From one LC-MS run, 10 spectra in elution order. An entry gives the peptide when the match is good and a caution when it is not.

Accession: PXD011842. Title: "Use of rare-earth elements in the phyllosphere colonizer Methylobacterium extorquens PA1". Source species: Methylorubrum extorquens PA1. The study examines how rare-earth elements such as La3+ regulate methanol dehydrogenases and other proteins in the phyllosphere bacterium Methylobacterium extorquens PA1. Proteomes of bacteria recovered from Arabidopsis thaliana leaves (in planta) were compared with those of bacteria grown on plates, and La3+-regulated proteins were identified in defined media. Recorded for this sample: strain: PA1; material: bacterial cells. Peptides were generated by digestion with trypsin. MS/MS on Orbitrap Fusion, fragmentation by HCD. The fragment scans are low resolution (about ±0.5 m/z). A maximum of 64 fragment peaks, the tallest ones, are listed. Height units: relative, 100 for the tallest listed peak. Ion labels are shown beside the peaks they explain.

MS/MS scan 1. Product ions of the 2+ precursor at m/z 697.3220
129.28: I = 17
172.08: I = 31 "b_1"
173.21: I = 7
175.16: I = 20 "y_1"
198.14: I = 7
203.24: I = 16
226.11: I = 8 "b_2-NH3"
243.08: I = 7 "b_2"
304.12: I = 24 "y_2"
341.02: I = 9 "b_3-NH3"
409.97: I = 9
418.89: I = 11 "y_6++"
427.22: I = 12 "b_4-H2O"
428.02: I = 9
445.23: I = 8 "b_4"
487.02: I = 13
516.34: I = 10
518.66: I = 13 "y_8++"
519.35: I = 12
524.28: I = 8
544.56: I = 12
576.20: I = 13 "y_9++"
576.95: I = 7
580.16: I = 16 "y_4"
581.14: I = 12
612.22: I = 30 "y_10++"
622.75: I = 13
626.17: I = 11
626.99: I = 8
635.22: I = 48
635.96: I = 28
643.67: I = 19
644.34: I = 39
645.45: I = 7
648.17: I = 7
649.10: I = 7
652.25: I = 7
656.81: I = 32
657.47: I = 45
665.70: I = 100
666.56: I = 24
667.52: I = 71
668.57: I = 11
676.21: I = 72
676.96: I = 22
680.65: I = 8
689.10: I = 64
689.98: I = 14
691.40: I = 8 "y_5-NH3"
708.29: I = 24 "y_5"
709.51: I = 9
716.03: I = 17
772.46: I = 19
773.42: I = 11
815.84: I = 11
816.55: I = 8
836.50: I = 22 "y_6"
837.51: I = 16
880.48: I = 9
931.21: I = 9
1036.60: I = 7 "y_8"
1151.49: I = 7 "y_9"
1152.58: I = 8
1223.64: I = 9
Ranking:
* [Carbamyl]-QADSIKQM[Oxidation]EER [fairly confident]

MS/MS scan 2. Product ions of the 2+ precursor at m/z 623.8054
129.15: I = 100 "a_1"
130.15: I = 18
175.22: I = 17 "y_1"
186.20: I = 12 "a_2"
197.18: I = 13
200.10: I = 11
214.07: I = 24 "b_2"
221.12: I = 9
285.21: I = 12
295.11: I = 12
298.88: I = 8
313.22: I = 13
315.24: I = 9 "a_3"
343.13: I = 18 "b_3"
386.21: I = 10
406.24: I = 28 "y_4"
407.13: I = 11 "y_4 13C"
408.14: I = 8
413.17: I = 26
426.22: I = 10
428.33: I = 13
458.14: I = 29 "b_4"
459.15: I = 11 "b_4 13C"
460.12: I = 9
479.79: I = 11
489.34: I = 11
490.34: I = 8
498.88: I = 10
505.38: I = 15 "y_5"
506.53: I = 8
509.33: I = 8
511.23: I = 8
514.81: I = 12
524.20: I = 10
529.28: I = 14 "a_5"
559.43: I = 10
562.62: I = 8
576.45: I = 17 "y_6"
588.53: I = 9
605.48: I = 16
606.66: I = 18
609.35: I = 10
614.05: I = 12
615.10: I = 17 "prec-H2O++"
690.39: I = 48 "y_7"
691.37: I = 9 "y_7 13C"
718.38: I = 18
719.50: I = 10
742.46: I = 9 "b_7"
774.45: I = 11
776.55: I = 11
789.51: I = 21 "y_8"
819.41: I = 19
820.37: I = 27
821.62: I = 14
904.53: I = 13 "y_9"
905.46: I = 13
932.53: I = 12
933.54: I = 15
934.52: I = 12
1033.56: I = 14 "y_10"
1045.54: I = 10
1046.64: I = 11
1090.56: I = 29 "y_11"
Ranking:
* [Carbamidomethyl]-VGEDVNAVGSSR [fairly confident]

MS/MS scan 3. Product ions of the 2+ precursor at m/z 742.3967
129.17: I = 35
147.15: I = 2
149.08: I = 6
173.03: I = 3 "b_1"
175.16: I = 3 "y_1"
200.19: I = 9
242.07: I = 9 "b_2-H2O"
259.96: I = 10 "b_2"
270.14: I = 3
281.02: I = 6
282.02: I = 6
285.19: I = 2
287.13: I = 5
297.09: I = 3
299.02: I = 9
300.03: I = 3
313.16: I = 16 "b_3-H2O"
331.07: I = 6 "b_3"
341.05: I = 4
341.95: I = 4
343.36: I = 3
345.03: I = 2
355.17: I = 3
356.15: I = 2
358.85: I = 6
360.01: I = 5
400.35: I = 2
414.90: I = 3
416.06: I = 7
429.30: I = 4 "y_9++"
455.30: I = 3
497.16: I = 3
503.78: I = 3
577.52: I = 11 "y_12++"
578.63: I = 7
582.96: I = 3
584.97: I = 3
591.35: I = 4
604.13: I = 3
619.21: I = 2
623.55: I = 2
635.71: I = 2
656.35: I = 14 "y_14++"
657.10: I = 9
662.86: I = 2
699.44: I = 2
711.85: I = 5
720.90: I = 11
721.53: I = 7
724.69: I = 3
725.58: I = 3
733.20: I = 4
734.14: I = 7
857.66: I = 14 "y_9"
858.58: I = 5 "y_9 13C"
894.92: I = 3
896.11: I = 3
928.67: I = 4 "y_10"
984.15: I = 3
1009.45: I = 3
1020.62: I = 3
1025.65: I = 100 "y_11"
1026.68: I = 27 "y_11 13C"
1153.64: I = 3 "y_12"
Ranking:
* [Carbamyl]-ESAKPAPAASAVVSR [fairly confident]

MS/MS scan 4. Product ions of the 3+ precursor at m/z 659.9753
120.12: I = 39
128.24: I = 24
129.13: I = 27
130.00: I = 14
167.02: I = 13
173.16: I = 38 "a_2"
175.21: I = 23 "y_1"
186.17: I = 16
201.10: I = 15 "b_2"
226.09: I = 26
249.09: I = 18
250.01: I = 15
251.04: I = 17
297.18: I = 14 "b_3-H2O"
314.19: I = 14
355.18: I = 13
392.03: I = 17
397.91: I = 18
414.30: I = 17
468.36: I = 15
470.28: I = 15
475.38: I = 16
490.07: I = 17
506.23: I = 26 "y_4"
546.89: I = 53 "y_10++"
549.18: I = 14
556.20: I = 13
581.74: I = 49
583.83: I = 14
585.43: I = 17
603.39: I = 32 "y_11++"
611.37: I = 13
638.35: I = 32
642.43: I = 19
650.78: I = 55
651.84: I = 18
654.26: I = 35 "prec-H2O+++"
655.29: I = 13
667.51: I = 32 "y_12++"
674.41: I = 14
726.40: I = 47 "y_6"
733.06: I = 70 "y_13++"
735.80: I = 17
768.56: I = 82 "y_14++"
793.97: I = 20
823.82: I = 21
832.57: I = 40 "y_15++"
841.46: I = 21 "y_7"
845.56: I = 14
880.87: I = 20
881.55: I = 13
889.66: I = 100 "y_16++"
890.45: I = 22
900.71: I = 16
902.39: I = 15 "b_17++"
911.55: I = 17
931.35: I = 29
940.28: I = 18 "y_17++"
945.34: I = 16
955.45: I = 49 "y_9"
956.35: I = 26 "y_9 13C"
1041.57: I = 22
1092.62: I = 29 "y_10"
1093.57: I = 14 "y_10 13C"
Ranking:
* VTNQAMQLHGGN[Deamidated]GYTTER [confident]

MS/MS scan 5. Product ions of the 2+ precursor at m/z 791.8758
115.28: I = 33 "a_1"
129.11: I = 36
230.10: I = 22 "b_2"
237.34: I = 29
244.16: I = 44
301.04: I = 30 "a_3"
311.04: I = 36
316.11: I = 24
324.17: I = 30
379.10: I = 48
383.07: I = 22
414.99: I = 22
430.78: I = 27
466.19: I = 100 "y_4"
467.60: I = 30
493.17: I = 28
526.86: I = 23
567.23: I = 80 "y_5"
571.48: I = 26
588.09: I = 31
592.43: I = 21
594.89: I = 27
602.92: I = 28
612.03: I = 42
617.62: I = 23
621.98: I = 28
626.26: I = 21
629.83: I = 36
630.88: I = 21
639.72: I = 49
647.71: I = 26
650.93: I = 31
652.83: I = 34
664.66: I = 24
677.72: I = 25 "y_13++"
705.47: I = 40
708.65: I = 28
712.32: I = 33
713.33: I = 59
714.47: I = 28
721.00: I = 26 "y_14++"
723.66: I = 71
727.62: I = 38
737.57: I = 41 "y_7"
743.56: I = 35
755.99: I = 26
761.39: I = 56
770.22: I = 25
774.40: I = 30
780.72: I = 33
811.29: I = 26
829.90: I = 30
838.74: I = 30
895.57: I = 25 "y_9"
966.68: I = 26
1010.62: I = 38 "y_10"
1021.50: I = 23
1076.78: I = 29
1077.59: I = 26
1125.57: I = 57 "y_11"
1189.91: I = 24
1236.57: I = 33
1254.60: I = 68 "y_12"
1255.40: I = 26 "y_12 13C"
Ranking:
* [Carbamyl]-VSVEDDGTGITPGHR [leaning]

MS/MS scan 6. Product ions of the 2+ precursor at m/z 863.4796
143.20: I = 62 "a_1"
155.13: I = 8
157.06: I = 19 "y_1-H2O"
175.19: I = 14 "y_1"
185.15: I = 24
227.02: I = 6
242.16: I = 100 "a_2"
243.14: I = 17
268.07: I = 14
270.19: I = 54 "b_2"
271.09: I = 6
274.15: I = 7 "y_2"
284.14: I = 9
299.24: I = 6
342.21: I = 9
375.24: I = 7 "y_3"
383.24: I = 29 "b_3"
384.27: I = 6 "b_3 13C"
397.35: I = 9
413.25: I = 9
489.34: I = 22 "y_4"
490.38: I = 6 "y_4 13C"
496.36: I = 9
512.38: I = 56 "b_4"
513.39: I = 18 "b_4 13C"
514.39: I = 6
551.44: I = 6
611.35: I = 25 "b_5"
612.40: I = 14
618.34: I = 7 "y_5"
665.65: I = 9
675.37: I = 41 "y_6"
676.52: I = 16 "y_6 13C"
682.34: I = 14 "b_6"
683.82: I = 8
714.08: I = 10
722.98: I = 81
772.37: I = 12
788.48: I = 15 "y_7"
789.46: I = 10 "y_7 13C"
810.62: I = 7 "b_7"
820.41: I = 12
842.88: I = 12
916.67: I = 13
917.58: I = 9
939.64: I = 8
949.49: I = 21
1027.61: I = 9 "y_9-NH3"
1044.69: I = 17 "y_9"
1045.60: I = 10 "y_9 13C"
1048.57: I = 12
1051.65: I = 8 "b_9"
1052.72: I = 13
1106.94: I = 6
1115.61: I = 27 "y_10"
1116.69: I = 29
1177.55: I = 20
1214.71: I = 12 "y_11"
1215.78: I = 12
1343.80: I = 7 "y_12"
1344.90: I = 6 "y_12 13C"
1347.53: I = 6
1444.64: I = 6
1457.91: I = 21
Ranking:
* [Carbamidomethyl]-LVLEVAQQLGENTVR [leaning]

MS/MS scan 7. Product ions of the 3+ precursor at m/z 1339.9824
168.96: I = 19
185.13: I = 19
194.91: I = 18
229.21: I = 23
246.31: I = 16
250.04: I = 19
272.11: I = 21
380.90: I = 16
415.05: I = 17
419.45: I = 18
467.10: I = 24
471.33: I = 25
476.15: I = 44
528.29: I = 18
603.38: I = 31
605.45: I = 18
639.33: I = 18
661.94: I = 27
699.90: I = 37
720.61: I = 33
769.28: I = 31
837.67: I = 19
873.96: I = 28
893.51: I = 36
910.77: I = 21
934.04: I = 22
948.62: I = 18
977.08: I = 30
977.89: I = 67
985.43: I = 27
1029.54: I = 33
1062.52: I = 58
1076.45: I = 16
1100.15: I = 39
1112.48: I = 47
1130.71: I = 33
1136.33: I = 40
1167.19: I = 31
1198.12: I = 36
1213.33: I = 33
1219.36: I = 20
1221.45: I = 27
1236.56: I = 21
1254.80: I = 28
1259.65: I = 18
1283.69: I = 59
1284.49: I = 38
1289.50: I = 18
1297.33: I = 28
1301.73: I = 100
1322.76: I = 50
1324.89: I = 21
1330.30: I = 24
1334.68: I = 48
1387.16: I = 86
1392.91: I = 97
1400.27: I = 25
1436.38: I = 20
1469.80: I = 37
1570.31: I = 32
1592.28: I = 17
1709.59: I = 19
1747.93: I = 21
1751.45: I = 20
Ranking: no reliable match

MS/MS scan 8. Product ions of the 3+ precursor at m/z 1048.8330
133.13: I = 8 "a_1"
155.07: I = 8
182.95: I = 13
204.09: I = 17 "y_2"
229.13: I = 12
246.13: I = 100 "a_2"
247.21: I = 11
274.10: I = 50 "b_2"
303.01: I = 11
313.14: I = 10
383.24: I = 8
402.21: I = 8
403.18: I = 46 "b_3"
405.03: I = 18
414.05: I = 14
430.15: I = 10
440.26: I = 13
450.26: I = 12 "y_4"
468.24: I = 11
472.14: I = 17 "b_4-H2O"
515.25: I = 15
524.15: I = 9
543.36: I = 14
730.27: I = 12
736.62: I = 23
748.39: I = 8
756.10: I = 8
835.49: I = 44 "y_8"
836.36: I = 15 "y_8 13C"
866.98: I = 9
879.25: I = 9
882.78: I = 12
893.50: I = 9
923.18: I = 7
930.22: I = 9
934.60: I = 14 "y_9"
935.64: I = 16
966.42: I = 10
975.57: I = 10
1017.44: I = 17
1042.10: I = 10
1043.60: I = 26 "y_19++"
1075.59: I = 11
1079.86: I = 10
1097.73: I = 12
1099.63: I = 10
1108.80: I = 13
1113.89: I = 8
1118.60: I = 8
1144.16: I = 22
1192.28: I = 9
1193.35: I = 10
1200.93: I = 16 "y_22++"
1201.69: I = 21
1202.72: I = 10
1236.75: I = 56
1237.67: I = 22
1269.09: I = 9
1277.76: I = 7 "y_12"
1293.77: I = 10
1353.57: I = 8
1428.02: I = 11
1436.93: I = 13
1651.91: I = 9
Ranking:
* C[Carbamidomethyl]LESAIANAEN[Deamidated]NHDLDVDDLVVSQAFVGK [tentative]
* C[Carbamidomethyl]LESAIANAENN[Deamidated]HDLDVDDLVVSQAFVGK [tentative]
Positional isomers that this scan does not fully resolve.

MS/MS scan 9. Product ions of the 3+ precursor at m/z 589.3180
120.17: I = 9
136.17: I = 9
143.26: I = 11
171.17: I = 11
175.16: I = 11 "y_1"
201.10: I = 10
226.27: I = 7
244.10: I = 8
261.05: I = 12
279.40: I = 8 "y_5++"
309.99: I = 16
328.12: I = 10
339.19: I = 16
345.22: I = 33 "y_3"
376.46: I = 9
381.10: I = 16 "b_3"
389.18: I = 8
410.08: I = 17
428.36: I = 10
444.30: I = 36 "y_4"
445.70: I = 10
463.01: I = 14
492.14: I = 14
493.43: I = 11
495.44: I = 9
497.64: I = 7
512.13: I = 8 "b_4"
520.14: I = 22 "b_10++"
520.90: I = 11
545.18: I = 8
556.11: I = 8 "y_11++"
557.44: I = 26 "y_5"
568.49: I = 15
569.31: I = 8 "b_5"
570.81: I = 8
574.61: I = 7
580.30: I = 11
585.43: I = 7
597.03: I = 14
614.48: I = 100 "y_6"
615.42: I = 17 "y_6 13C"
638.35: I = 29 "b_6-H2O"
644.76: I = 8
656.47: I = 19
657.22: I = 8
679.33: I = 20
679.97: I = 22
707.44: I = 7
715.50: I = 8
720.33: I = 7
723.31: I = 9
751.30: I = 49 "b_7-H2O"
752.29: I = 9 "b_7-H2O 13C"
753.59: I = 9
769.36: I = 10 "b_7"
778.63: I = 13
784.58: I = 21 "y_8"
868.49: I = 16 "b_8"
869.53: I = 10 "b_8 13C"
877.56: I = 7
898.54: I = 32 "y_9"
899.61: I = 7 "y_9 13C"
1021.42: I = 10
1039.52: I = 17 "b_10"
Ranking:
* [Carbamyl]-EHAMGSIVNGLGLVGLR [leaning]

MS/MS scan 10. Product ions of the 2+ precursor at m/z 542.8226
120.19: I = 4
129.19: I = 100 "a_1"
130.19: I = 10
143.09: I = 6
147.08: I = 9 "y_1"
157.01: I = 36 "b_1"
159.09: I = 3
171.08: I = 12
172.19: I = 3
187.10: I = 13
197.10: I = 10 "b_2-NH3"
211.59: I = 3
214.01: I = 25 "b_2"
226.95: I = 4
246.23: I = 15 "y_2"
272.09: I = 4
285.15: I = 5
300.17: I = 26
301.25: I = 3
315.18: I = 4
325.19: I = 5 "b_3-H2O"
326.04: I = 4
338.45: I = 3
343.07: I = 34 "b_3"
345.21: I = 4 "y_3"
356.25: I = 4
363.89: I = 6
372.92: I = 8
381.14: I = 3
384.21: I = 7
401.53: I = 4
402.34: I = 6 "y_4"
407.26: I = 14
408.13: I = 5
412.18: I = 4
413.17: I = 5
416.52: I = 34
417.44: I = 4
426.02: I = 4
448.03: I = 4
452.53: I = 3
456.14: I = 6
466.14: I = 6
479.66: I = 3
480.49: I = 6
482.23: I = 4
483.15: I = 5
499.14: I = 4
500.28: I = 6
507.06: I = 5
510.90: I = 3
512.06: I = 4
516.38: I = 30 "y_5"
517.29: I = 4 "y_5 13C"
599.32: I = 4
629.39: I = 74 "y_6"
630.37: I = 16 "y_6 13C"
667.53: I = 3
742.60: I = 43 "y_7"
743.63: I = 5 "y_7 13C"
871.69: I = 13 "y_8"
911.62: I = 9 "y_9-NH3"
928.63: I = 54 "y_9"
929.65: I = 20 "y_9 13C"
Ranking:
* [Carbamyl]-IGEILNGVVK [leaning]